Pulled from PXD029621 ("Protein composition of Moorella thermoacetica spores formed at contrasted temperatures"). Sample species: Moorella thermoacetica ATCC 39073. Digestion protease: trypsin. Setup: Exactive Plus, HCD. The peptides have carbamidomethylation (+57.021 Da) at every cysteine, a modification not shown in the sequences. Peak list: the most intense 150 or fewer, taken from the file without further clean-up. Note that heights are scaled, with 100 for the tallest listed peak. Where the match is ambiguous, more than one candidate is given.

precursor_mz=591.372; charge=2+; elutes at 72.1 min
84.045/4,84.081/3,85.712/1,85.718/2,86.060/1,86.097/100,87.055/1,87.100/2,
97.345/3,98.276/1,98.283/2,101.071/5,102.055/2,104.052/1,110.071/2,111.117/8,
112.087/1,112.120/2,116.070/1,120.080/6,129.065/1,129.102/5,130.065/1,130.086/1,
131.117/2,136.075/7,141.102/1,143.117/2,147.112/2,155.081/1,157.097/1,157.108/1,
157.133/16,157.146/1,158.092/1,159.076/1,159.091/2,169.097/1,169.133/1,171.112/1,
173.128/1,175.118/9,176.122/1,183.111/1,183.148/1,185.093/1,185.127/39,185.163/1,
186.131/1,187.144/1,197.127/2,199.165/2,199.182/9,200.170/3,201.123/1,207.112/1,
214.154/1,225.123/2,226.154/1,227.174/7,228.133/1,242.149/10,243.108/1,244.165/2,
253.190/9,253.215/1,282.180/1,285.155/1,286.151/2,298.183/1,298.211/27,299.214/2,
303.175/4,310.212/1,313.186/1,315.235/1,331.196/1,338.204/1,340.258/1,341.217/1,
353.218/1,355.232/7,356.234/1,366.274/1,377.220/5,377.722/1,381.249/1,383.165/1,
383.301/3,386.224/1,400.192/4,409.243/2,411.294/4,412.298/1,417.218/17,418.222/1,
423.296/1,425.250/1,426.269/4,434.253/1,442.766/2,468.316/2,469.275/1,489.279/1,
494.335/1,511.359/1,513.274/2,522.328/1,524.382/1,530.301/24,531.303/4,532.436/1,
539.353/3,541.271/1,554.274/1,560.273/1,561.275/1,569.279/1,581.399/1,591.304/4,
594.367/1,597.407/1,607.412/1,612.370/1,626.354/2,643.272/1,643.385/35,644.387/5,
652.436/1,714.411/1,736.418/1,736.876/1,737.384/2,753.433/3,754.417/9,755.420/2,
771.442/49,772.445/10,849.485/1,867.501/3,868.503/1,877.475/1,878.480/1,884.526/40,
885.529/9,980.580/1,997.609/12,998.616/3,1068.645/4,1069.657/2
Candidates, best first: {"LAILQLLNQR": "confident, 99%"}
Molecular formula: C53H96N16O14
Monoisotopic mass: 1180.7292 Da
Share of listed intensity explained: 78%
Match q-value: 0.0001
Measured neutral mass: 1180.729 Da
Order taken from the database: none
Matched peaks:
84.045  immonium Q-NH3
86.097  immonium L/I
87.055  immonium N
87.100  immonium L/I 13C
101.071  immonium Q
112.087  immonium R-NH3
157.108  y1-H2O
157.133  a2
158.092  y1-NH3
175.118  y1
176.122  y1 13C
185.127  b2
186.131  b2 13C
214.154  int. LQ-CO
227.174  int. IL
228.133  int. LN
242.149  int. LQ
243.108  int. NQ
286.151  y2-NH3
298.211  b3
299.214  b3 13C
303.175  y2
341.217  int. LLN
355.232  int. ILQ
356.234  int. ILQ 13C
383.301  a4
386.224  y6++
400.192  y3-NH3
411.294  b4
412.298  b4 13C
417.218  y3
418.222  y3 13C
426.269  int. AILQ
434.253  y7-NH3++
442.766  y7++
468.316  int. ILQL
469.275  int. QLLN
511.359  a5
513.274  y4-NH3
522.328  b5-NH3
530.301  y4
531.303  y4 13C
539.353  b5
626.354  y5-NH3
643.385  y5
644.387  y5 13C
652.436  b6
754.417  y6-NH3
755.420  y6-NH3 13C
771.442  y6
772.445  y6 13C
867.501  y7-NH3
868.503  y7-NH3 13C
884.526  y7
885.529  y7 13C
980.580  y8-NH3
997.609  y8
998.616  y8 13C
1068.645  y9
1069.657  y9 13C